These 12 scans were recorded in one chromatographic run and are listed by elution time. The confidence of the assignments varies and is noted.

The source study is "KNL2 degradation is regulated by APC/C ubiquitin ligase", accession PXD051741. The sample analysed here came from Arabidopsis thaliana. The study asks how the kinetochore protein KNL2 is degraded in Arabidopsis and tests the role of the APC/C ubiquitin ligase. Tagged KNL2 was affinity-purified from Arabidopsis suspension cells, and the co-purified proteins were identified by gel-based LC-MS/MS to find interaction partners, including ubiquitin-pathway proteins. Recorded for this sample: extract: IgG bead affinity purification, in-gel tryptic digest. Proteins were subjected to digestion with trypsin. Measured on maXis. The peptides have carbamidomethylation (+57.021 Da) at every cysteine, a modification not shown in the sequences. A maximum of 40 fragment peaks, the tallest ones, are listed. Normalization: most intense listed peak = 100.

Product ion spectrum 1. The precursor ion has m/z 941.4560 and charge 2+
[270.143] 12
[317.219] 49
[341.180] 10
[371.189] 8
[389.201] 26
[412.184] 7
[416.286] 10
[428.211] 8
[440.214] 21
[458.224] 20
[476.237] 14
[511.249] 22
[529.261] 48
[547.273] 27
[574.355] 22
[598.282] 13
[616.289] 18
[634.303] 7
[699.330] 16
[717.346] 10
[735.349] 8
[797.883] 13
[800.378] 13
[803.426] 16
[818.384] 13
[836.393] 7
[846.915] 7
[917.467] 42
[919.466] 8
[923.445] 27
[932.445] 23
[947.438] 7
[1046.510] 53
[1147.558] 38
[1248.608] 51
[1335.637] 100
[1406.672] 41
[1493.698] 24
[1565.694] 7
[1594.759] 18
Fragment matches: 270.143 b3-H2O+; 317.219 y3+; 371.189 b4-H2O+; 389.201 b4+; 416.286 y4+; 458.224 b5-H2O+; 476.237 b5+; 529.261 b6-H2O+; 547.273 b6+; 574.355 y6+; 616.289 b7-H2O+; 634.303 b7+; 717.346 b8-H2O+; 735.349 b8+; 797.883 y16++; 803.426 y8+; 818.384 b9-H2O+; 836.393 b9+; 917.467 y9+; 932.445 precursor-H2O++; 947.438 b10-H2O+; 1046.510 y10+; 1147.558 y11+; 1248.608 y12+; 1335.637 y13+; 1406.672 y14+; 1493.698 y15+; 1565.694 b16+; 1594.759 y16+
Best hit: STVTSASTTENNDGTVAVK
Match confidence: confident, 99%

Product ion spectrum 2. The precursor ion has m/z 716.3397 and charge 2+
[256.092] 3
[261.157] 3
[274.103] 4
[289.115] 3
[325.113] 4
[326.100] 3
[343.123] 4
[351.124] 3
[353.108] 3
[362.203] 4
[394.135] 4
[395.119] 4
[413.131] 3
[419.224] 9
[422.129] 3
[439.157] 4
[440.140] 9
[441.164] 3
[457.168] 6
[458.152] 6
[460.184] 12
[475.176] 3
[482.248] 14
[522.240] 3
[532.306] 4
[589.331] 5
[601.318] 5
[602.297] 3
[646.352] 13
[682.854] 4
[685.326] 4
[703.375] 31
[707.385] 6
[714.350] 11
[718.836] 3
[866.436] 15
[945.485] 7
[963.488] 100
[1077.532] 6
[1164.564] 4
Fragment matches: 475.176 b4+
Best hit: EEDTAAQNTSLPR
Match confidence: possible, 60%

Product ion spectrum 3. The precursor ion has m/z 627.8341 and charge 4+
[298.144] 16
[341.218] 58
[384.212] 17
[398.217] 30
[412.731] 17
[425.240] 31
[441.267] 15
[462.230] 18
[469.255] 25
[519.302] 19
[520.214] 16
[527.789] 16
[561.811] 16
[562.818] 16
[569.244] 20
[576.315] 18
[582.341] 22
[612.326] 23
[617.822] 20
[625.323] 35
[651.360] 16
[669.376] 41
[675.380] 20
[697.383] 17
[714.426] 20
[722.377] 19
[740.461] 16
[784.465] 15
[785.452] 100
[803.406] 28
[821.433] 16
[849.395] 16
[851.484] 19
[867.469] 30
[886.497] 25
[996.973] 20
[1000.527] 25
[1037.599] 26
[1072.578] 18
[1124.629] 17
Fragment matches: 341.218 y3+; 398.217 b3+; 425.240 b8-H2O++; 469.255 b4+; 519.302 y10++; 562.818 y11++; 582.341 b5+; 651.360 b6-H2O+; 669.376 b6+; 722.377 y14++; 740.461 y7+; 821.433 y16++; 867.469 b8+; 1037.599 y10+; 1124.629 y11+
Best hit: FLHALSPTPTSTMSPAELSAKPPK
Match confidence: probable, 90%

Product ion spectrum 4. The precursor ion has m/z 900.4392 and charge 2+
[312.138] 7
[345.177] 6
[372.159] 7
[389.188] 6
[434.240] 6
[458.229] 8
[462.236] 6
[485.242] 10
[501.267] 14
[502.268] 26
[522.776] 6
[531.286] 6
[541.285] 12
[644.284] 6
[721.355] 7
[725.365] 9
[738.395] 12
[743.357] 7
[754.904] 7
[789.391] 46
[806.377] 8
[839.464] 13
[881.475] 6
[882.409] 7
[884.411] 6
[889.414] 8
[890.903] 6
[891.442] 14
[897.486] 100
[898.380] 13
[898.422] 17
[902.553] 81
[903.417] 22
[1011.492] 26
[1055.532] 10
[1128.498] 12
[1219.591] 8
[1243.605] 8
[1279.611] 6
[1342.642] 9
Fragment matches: 458.229 y4+; 541.285 b6-H2O+; 721.355 y13++; 789.391 y7+; 806.377 y15-H2O++; 891.442 precursor-H2O++; 1011.492 b10+; 1128.498 y10+; 1342.642 b13+
Best hit: GLGMTVISHDPYAPADR
Match confidence: probable, 90%

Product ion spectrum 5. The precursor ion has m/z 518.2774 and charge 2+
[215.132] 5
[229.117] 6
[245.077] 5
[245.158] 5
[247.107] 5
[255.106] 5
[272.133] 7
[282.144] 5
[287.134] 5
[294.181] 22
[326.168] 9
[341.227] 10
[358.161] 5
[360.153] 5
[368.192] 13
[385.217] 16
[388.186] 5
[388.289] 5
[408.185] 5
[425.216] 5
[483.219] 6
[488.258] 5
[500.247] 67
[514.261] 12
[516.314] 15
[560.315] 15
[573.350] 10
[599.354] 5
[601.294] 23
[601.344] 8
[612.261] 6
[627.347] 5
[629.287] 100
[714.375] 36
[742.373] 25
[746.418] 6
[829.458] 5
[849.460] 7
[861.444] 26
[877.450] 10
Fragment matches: 229.117 internal-LD; 245.077 internal-DE; 255.106 b2-NH3+; 272.133 b2+; 294.181 y2+; 326.168 y5++; 358.161 internal-LDE; 368.192 b3-NH3+; 385.217 b3+; 483.219 b4-NH3+; 500.247 b4+; 514.261 internal-RLDE; 601.294 a5+; 612.261 b5-NH3+; 629.287 b5+; 714.375 a6+; 742.373 b6+; 746.418 y6-H2O+
Best hit: DRLDELFK
Match confidence: confident, 98%

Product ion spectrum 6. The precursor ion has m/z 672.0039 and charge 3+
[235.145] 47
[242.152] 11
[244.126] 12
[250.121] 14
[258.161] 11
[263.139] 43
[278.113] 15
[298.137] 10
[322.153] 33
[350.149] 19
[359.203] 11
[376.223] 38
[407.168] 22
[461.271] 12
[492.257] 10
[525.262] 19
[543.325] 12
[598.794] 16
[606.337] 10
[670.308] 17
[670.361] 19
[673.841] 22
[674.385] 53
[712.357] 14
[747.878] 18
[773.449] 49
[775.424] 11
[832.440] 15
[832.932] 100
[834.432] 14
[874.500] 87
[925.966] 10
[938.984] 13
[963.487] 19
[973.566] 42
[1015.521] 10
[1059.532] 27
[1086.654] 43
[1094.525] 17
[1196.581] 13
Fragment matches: 242.152 internal-GLA; 322.153 a2+; 350.149 b2+; 359.203 y3+; 407.168 b3+; 543.325 y5+; 598.794 y11++; 670.308 b12-NH3++; 712.357 y13++; 747.878 y14++; 832.932 y16++; 925.966 y17++; 1059.532 y10+; 1196.581 y11+
Best hit: YWGLAVQHGICADIAPSR
Match confidence: confident, 99%

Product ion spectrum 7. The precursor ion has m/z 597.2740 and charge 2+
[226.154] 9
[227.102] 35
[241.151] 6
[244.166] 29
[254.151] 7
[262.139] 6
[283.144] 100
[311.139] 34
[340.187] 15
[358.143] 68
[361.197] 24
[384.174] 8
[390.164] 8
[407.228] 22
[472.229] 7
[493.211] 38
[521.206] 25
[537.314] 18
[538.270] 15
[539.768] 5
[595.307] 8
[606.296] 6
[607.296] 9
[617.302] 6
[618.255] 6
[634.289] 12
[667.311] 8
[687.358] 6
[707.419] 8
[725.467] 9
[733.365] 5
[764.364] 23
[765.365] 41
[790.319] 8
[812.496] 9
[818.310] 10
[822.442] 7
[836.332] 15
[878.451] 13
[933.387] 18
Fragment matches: 361.197 y2+; 818.310 y6-H2O+; 836.332 y6+; 933.387 y7+
Best hit: FLPNDMDWR
Match confidence: probable, 90%

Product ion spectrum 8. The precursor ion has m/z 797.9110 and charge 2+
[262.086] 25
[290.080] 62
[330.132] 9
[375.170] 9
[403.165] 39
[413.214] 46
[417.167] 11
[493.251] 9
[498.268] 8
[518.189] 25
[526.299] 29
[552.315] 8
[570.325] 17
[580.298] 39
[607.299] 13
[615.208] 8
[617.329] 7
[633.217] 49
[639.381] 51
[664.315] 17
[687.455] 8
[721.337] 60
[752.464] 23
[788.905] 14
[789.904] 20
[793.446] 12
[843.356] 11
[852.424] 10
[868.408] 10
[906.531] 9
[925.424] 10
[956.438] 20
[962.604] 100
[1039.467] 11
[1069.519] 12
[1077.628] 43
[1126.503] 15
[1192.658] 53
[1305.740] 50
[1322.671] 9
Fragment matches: 262.086 a2+; 290.080 b2+; 375.170 a3+; 403.165 b3+; 413.214 y3+; 518.189 b4+; 526.299 y4+; 615.208 b5-H2O+; 633.217 b5+; 639.381 y5+; 687.455 internal-PLILIH; 752.464 y6+; 788.905 precursor-H2O++; 843.356 b7+; 956.438 b8+; 962.604 y8+; 1069.519 b9+; 1077.628 y9+; 1192.658 y10+; 1305.740 y11+
Best hit: CELDDPLILIHEK
Match confidence: confident, 99%

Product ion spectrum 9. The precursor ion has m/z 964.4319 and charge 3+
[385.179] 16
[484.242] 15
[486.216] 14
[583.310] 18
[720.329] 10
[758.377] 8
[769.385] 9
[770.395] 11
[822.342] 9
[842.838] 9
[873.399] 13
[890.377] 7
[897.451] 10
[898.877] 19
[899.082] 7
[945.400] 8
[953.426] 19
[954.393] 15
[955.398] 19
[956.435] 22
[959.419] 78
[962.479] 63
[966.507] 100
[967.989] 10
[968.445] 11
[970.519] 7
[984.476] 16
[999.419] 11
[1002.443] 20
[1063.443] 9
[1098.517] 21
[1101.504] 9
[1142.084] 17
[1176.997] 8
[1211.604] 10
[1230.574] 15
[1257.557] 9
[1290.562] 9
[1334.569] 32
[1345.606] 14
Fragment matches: 758.377 y6+; 822.342 b14++; 873.399 y7+; 945.400 b16++; 1002.443 y8+; 1101.504 y9+; 1230.574 y10-H2O+
Best hit: VIVMDHNNETMTEEFVEDPM(ox)EIPR
Match confidence: probable, 90%

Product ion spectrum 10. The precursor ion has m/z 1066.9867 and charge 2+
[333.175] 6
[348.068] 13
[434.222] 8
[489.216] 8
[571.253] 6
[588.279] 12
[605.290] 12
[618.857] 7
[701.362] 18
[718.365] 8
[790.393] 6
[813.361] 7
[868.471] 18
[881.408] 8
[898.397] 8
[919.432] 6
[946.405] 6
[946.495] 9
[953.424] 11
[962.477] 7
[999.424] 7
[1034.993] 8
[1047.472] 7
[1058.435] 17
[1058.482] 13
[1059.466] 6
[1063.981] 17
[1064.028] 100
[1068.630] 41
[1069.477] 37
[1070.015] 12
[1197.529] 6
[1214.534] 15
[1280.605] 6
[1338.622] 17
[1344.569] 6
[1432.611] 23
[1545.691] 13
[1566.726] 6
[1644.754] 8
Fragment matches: 333.175 y3+; 434.222 y4+; 489.216 b4+; 571.253 b5-NH3+; 588.279 b5+; 701.362 b6+; 881.408 y8+; 919.432 b8+; 953.424 y17++; 1058.482 precursor-NH3++; 1214.534 y11+; 1432.611 y13+; 1545.691 y14+; 1644.754 y15+
Best hit: LNNM(ox)VISMFGECSSITDAK
Match confidence: probable, 90%

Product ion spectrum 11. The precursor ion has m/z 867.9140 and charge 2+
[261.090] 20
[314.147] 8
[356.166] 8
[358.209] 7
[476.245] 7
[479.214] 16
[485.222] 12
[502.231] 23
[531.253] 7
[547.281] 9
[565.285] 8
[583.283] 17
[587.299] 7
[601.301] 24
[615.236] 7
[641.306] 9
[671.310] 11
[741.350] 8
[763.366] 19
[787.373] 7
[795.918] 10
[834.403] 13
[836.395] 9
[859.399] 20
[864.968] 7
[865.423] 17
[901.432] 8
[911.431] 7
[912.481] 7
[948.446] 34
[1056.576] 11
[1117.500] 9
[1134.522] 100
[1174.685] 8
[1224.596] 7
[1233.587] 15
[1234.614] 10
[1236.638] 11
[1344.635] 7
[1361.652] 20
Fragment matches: 261.090 b2+; 356.166 b3-H2O+; 502.231 b4+; 583.283 b5-H2O+; 601.301 b5+; 763.366 y6+; 787.373 b6+; 834.403 y7+; 859.399 precursor-NH3++; 901.432 b7+; 948.446 y8+; 1117.500 y9-NH3+; 1134.522 y9+; 1233.587 y10+; 1344.635 y11-NH3+; 1361.652 y11+
Best hit: EMIQVWNANEELMK
Match confidence: confident, 99%

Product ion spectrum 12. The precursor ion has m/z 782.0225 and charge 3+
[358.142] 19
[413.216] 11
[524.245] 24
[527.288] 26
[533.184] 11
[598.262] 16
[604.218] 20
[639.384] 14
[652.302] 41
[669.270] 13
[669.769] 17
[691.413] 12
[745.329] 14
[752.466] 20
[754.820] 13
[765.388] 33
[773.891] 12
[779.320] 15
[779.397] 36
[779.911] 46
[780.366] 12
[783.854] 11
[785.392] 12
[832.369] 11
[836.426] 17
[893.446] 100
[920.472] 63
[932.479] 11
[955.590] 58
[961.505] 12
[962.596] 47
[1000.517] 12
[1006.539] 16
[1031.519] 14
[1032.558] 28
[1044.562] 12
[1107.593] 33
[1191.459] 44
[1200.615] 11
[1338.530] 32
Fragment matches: 524.245 y4+; 598.262 b5+; 652.302 y5+; 669.769 b11++; 745.329 b6+; 754.820 b13++; 765.388 y6+; 832.369 b7+; 836.426 y7+; 893.446 y8+; 1006.539 y9+; 1191.459 b10+; 1338.530 b11+
Best hit: HYAPEFSDEDFLGALQEYGR
Match confidence: confident, 99%